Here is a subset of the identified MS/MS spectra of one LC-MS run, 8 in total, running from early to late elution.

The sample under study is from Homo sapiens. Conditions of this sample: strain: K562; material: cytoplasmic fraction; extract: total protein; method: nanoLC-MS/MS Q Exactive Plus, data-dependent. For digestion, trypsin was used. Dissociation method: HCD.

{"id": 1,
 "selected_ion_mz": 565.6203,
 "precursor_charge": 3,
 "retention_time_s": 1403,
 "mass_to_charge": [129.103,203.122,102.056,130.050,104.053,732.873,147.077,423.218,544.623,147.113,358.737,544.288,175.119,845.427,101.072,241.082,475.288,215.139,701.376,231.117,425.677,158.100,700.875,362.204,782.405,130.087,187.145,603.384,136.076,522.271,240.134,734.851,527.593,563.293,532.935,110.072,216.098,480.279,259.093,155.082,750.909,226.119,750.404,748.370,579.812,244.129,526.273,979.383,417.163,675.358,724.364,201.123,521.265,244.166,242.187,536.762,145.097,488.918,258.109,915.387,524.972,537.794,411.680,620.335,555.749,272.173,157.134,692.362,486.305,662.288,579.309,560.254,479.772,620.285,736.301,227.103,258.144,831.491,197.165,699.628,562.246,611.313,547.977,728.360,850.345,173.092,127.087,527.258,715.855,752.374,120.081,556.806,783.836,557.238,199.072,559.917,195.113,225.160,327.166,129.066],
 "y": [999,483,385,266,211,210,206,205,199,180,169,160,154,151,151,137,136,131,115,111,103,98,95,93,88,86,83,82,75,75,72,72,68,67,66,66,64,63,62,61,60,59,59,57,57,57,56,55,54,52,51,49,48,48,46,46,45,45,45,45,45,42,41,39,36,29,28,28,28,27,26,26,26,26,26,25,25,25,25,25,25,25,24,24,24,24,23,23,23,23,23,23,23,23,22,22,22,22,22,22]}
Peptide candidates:
  MVDKM[+15.9949]DQDLKISQK (prob. 99%)
Formula: C70H123N19O25S2 | Protein's organism: Homo sapiens | Order not shown by the fragments: S12-Q13
Annotated peaks:
ion	m/z
imm Q	101.072
imm M	104.053
y1-H2O	129.103
y1-NH3	130.087
y1	147.113
y3-NH3++	173.092
a2	203.122
b2	231.117
y2-NH3	258.144
y6++	358.737
y3	362.204
y4	475.288
y8++	480.279
y12+++	488.918
y9++	537.794
precursor-CH4SO+++	544.288
precursor-CH4SO+++ iso1	544.623
y10-CH4SO++	579.309
y5	603.384
y10++	611.313
y11++	675.358
y12-CH4SO++	700.875
y12-CH4SO++ iso1	701.376
y12-NH3++	724.364
y12++	732.873
b6	736.301
y13-CH4SO++	750.404
y13-CH4SO++ iso1	750.909
y13++	782.405
y7	831.491
b8-CH4SO	915.387
b8	979.383

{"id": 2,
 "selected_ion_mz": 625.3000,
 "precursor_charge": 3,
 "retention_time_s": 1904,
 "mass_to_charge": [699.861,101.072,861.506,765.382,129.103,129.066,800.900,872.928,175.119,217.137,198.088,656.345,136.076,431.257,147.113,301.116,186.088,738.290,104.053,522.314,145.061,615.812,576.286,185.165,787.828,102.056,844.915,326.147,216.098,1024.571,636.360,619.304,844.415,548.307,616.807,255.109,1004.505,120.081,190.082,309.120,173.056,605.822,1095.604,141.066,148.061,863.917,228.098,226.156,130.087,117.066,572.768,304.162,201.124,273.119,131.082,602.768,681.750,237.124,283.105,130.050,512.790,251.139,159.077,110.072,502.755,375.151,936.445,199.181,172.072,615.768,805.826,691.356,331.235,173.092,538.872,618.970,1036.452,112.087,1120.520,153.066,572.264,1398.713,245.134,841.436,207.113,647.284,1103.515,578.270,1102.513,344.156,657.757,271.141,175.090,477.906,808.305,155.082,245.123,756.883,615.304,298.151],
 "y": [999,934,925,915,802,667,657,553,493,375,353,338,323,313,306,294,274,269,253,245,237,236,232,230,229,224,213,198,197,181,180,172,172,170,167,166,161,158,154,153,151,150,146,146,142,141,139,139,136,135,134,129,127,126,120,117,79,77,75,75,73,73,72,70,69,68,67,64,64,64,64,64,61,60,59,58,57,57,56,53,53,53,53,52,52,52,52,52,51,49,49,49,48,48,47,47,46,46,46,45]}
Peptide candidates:
  GAGSAMSTDAYPKNPHLR via the M+1 peak (prob. 90%)
Formula: C79H125N25O26S | Protein's organism: Homo sapiens | Order not shown by the fragments: G1-A2, P12-K13, P15-L17
Annotated peaks:
ion	m/z
a2	101.072
imm M	104.053
imm H	110.072
imm R-NH3	112.087
internal-GS-CO	117.066
b2	129.066
internal-SA-CO	131.082
imm Y	136.076
internal-SA-H2O	141.066
internal-GS	145.061
internal-SA	159.077
y1	175.119
b3	186.088
internal-AGS-H2O	198.088
internal-AGS	216.098
internal-PK	226.156
a4	245.123
b4-H2O	255.109
b4	273.119
b5-H2O	326.147
b5	344.156
internal-STDA	375.151
y7++	431.257
y8++	512.790
y4	522.314
y9++	548.307
y10++	605.822
precursor-H2O+++	618.970
precursor-NH3+++	619.304
y5	636.360
y11++	656.345
y12++	699.861
y13++	765.382
y14++	800.900
y15++	844.415
y15++ iso1	844.915
y7	861.506
y16-H2O++	863.917
y16++	872.928
y8	1024.571
y9	1095.604
y12	1398.713

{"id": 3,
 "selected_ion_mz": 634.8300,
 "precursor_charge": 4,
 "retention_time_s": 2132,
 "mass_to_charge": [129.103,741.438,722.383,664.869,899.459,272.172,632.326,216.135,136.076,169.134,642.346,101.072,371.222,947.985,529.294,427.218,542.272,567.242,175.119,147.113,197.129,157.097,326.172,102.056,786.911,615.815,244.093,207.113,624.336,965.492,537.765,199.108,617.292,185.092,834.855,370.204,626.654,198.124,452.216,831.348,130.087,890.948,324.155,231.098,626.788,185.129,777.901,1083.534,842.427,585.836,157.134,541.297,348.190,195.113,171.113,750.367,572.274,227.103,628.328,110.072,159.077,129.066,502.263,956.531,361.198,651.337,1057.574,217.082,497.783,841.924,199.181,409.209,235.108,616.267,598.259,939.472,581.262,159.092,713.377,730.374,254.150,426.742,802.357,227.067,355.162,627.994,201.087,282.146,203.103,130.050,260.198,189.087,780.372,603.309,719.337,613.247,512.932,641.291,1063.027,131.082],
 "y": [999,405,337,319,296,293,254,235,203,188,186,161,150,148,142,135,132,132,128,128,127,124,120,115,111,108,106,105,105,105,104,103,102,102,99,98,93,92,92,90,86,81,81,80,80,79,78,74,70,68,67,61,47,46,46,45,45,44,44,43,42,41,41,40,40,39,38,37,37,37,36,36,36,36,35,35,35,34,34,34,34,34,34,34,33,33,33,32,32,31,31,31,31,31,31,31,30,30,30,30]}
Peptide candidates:
  SKPVETPPEQN[+0.9840]GTLTSQPNNRLK (prob. 98%)
Formula: C107H178N32O39 | Protein's organism: Homo sapiens | Order not shown by the fragments: S1-K2, P8-E9, G12-T13, S16-Q17, P18-R21
Annotated peaks:
ion	m/z
imm Q	101.072
imm E	102.056
y1-H2O	129.103
y1-NH3	130.087
internal-GT-CO	131.082
y1	147.113
b3++	157.097
internal-GT	159.077
internal-PV-CO	169.134
internal-TS	189.087
internal-PP	195.113
internal-PV	197.129
b2-H2O	198.124
b2-NH3	199.108
internal-ET-CO	203.103
b2	216.135
internal-PE	227.103
internal-ET	231.098
internal-QN[+0.9840]	244.093
y2	260.198
internal-PPE	324.155
internal-PVE	326.172
internal-PEQ	355.162
b7-H2O++	361.198
b7++	370.204
y6++	371.222
y7-NH3++	426.742
internal-PVET	427.218
internal-PPEQ	452.216
y9++	529.294
b5	541.297
internal-PPEQN[+0.9840]	567.242
y10++	585.836
b6-H2O	624.336
y17+++	632.326
b6	642.346
y12++	664.869
y13-H2O++	713.377
y13++	722.383
y6	741.438
y14-NH3++	777.901
y15-H2O++	841.924
y15-NH3++	842.427
y16-NH3++	890.948
y16++	899.459
y17-NH3++	939.472
y17++	947.985
y8	956.531
b9	965.492
y9	1057.574
y19++	1063.027

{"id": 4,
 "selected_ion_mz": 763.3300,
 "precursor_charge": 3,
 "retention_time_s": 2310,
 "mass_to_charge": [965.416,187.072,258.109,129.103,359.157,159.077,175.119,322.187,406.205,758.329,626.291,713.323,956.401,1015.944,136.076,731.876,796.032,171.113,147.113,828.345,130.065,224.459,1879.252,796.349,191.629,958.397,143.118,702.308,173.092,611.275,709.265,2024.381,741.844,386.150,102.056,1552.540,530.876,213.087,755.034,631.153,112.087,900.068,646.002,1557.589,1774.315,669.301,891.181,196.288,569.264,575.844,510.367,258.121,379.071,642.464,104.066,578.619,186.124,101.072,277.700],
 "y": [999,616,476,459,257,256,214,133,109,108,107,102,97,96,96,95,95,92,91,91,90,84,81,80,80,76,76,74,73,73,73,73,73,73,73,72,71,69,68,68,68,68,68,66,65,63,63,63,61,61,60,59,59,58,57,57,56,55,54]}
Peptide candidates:
  DAATPSRSTWEEEDSGYGSSR (prob. 90%)
Formula: C93H138N28O40 | Protein's organism: Homo sapiens | Order not shown by the fragments: D1-A2, P5-E13, G18-S20
Annotated peaks:
ion	m/z
imm E	102.056
imm R-NH3	112.087
imm Y	136.076
a2	159.077
internal-AT	173.092
y1	175.119
b2	187.072
b3	258.109
b4	359.157
y4	406.205
y5	569.264
y6	626.291
y7	713.323
y8	828.345
y17++	965.416
y18++	1015.944

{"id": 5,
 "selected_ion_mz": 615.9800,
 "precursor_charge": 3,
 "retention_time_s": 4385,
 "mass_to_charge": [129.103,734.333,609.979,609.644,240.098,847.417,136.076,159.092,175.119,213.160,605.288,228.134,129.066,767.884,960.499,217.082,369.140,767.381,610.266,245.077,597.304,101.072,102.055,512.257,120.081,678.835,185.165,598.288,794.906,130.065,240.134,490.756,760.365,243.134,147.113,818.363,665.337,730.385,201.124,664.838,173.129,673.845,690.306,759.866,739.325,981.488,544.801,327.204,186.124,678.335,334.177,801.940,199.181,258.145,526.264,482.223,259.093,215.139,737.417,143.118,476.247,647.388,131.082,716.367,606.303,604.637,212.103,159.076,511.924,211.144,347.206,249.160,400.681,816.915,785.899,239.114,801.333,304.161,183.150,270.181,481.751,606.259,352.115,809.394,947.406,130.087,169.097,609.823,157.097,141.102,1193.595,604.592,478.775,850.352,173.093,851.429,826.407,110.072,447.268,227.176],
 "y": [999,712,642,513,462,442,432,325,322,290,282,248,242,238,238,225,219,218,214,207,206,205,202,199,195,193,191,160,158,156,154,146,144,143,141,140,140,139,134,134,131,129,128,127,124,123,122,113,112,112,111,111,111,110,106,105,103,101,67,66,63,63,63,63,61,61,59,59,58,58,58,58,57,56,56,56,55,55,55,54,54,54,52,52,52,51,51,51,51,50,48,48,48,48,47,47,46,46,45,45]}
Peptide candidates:
  QQEIEEKLIEEETAR via the M+1 peak (prob. 90%)
Formula: C77H129N21O31 | Protein's organism: Homo sapiens | Order not shown by the fragments: T13-A14
Annotated peaks:
ion	m/z
a1	101.072
imm E	102.055
y1	175.119
b2-H2O	239.114
b2-NH3	240.098
y3	347.206
b3-NH3	369.140
y4	476.247
b4-NH3	482.223
b8-H2O++	490.756
y9++	544.801
y5	605.288
precursor-H2O+++	609.644
precursor-H2O+++ iso1	609.979
y11-H2O++	664.838
y11-NH3++	665.337
y11++	673.845
y12++	730.385
y6	734.333
b6-H2O	739.325
y13-H2O++	785.899
y13++	794.906
y7	847.417
y8	960.499
b8-NH3	981.488

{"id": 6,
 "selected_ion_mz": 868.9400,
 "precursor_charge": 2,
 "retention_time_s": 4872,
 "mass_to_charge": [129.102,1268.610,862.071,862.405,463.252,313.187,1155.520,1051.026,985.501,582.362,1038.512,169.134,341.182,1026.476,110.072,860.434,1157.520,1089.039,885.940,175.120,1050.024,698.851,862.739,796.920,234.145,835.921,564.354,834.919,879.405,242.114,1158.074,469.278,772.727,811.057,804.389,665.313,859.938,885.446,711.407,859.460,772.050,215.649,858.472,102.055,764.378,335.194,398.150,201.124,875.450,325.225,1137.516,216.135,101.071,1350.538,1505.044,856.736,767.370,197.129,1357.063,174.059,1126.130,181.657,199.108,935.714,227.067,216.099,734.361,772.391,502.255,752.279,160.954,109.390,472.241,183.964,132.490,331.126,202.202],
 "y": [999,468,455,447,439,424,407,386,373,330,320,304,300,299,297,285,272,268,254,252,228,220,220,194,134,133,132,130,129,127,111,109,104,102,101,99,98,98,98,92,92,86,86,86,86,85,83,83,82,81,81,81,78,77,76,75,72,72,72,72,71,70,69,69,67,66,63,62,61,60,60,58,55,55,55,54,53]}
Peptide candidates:
  SGPVKLEFDVSDGATSK (prob. 99%)
Formula: C75H121N19O28 | Protein's organism: Homo sapiens | Order not shown by the fragments: S1-G2, S11-D12, G13-A14, S16-K17
Annotated peaks:
ion	m/z
imm E	102.055
y1-H2O	129.102
y2-H2O	216.135
y2	234.145
b3	242.114
a4	313.187
internal-PVK	325.225
internal-SDGA	331.126
y3	335.194
b4	341.182
y5	463.252
b5	469.278
b6-H2O	564.354
b6	582.362
y7	665.313
y13++	698.851
b7	711.407
y8	764.378
y15++	796.920
b8	858.472
precursor-H2O++	859.938
precursor-NH3++	860.434
y9	879.405
y10	1026.476
y11-H2O	1137.516
y11	1155.520
y12	1268.610

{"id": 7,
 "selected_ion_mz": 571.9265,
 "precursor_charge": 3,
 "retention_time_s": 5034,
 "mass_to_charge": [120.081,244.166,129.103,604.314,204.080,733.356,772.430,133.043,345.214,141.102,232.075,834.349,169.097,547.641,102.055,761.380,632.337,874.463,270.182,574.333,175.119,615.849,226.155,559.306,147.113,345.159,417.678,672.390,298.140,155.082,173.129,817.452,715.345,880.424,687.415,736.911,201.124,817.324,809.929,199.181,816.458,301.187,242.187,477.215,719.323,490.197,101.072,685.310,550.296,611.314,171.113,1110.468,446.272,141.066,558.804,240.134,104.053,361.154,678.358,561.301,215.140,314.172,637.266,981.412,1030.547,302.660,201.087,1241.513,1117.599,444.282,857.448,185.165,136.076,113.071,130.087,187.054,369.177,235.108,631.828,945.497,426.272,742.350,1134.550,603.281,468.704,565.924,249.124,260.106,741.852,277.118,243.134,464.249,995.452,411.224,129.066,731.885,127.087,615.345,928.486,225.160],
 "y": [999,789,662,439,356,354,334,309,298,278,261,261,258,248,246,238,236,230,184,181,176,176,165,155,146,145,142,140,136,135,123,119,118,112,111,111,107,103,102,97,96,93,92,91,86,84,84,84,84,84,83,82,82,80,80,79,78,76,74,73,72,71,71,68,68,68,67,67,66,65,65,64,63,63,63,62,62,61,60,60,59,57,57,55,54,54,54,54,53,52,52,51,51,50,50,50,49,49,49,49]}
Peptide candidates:
  C[+57.0215]ALKMDDFEC[+57.0215]VTPK (prob. 99%)
Formula: C72H116N18O24S3 | Protein's organism: Homo sapiens | Order not shown by the fragments: C1-A2, M5-D6
Annotated peaks:
ion	m/z
imm E	102.055
imm M	104.053
imm F	120.081
y1-H2O	129.103
y1-NH3	130.087
a1	133.043
y1	147.113
internal-VT-CO	173.129
internal-VT	201.124
a2	204.080
y2-H2O	226.155
b2	232.075
internal-LK	242.187
y2	244.166
internal-FE-CO	249.124
internal-C[+57.0215]V	260.106
internal-FE	277.118
y5++	302.660
b3	345.159
y3	345.214
internal-C[+57.0215]VT	361.154
b7++	417.678
y4-H2O	426.272
y4	444.282
internal-KMDD	490.197
precursor-H2O+++	565.924
y5	604.314
y11++	685.310
y6-H2O	715.345
b6	719.323
y6	733.356
y12++	741.852
y12++ iso1	742.350
b7-NH3	817.324
b7	834.349
y7	880.424
b8	981.412
y8	995.452
b9	1110.468
y10	1241.513

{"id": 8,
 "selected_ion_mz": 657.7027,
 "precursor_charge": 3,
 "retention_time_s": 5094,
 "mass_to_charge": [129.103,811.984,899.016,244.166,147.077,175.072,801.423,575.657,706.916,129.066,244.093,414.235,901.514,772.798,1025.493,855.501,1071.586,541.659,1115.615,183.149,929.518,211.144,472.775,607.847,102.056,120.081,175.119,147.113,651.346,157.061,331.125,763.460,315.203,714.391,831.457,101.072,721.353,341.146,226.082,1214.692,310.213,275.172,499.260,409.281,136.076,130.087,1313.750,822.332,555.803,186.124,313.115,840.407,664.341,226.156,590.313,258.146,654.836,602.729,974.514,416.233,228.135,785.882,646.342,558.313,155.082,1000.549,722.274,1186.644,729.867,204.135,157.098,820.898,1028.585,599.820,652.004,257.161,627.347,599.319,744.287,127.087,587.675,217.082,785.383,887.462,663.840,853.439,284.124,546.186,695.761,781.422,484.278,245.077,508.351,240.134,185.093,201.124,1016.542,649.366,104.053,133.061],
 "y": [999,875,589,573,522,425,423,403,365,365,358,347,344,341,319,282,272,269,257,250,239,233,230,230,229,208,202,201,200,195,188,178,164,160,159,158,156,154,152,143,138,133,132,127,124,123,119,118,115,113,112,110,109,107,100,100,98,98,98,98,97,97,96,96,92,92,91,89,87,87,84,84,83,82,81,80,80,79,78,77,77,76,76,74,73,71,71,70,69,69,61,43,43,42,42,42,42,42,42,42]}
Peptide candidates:
  SSSSPLVVVSVKSPNQSLR (prob. 99%)
Formula: C84H147N25O29 | Protein's organism: Homo sapiens | Order not shown by the fragments: P14-L18
Annotated peaks:
ion	m/z
imm Q	101.072
a2	147.077
b2-H2O	157.061
b2	175.072
y1	175.119
b3-H2O	244.093
internal-PLV	310.213
internal-SVK	315.203
b4-H2O	331.125
internal-PLVV	409.281
internal-PLVVV	508.351
y10++	558.313
y11++	607.847
y13++	706.916
y6	714.391
y14++	763.460
y7	801.423
y15++	811.984
y16++	855.501
y17++	899.016
y8	929.518
y9	1028.585
y10	1115.615
y11	1214.692
y12	1313.750